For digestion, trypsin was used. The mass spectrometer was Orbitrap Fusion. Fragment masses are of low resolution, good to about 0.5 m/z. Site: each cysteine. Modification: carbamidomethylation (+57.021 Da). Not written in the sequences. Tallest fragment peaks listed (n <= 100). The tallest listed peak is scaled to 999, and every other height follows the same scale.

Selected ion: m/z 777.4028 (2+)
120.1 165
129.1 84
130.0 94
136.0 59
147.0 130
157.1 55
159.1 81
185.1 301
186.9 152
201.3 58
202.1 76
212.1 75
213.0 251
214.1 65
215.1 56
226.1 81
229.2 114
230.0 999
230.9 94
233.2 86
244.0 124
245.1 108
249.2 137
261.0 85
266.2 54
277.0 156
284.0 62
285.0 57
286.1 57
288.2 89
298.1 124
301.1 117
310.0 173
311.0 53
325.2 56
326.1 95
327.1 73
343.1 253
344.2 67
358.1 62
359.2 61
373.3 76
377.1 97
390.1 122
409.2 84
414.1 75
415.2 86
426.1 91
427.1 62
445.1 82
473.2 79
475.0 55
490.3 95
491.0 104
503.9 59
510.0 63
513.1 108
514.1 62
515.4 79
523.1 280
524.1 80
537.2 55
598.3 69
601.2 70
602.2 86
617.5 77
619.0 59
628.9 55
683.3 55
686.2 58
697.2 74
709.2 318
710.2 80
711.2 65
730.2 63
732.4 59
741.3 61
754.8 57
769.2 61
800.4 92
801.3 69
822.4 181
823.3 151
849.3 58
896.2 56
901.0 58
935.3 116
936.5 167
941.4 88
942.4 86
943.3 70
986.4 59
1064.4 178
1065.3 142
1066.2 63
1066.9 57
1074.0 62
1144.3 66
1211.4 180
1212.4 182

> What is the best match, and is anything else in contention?
DNIFELLWNVYK, 0.99

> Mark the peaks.
147.0 [y(1)], 310.0 [y(2)], 409.2 [y(3)], 523.1 [y(4)], 709.2 [y(5)], 822.4 [y(6)], 935.3 [y(7)], 1064.4 [y(8)], 1211.4 [y(9)], 230.0 [b(2)], 343.1 [b(3)], 130.0 [y(1)-17], 212.1 [b(2)-18], 213.0 [b(2)-17], 325.2 [b(3)-18], 326.1 [b(3)-17], 473.2 [b(4)-17], 601.2 [b(5)-18], 602.2 [b(5)-17], 202.1 [a(2)], 120.1 [Imm-F], 136.0 [Imm-Y], 159.1 [Imm-W], 524.1 [y(4) iso1], 710.2 [y(5) iso1], 1065.3 [y(8) iso1]

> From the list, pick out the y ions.
y1, y2, y3, y4, y5, y6, y7, y8 and y9.